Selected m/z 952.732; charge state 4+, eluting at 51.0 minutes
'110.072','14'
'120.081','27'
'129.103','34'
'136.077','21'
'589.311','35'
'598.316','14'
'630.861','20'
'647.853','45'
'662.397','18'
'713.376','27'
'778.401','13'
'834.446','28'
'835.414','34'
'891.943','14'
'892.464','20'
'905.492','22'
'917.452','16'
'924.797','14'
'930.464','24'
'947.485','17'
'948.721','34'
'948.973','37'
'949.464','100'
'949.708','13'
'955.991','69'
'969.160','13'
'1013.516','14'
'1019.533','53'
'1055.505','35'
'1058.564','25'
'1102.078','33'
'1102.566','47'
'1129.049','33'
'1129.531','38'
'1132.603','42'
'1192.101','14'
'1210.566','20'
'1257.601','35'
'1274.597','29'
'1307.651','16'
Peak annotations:
662.397 y6+
834.446 y8+ +GD
905.492 y9+ +A
1019.533 y10+ +N
1132.603 y11+ +I
630.861 y12++ +K
955.991 y17++
1013.516 y18++ +D
1192.101 y21++ +EDL
1257.601 y22++ +M
917.452 y24+++ +HV
930.464 b8+
1058.564 b9+ +K
598.316 b10++ +H
647.853 b11++ +V
713.376 b12++ +M
835.414 b14++ +ED
891.943 b15++ +L
949.464 b16++ +D
1055.505 b18++ +PD
1129.049 b19++ +F
1210.566 b20++ +Y
1274.597 b21++ +Q
947.485 y17-NH3++
589.311 b10-H2O++
110.072 imm(H)
120.081 imm(F)
136.077 imm(Y)
Potential peptides:
1) TLDMRELAKHVMEDLDPDFYQKINAGDFIVAGR (confidence 0.99)
Modifications: none | Formula: C168H263N45O52S2 | Intensity explained: 73% | Cleavages seen: 17 of 32 | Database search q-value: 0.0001 | Observed mass: 3806.899 Da | Order not fixed by the main ion series: T1-A8, E13-D14, P17-D18, G26-D27, F28-R33

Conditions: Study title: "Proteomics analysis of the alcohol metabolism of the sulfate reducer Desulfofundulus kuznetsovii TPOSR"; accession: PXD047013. This one is from Desulfofundulus sp. TPOSR. Proteins were cut into peptides with trypsin. The measurements used Orbitrap Exploris 480 as the mass spectrometer and HCD for fragmentation.